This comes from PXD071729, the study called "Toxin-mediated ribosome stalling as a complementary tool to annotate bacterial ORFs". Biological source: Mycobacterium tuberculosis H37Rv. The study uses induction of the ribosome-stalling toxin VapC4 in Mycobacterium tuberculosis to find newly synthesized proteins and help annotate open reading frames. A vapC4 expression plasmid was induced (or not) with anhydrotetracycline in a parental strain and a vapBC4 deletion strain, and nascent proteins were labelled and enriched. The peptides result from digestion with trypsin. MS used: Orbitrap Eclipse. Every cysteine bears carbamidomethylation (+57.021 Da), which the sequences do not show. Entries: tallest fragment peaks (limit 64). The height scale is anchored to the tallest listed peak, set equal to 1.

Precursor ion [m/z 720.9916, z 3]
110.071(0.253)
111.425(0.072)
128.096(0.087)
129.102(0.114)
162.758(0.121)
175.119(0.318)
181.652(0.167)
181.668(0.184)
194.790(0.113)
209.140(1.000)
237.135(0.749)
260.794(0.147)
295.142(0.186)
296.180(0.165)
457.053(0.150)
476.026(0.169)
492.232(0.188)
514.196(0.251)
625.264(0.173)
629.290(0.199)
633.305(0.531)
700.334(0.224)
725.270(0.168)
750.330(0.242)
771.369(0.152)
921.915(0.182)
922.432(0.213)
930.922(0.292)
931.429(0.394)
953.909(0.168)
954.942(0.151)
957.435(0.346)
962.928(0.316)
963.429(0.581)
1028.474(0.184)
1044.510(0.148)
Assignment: HVPPGDM[Oxidation]PGGTAAADAAHTEDK [very likely, 90%]
Formula: C89H137N27O34S | Calculated monoisotopic mass: 2159.9542 Da | Backbone bonds with an ion: 8 of 21 | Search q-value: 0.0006 | Protein: Protein GrpE (grpE, P9WMT5) | Residues: 33-54 | Stretches of unproven order: H1-V2, P3-M7, P8-A12, A14-D15, T19-K22
Fragment assignments: 492.232 y4+, 629.290 y5+, 700.334 y6+, 771.369 y7+, 957.435 y9+, 1028.474 y10+, 962.928 y20++, 237.135 b2+, 750.330 b7+, 129.102 y1-H2O+, 930.922 y20-CH4SO++, 209.140 a2+, 110.071 imm H, 931.429 y20-CH4SO++ isotope, 963.429 y20++ isotope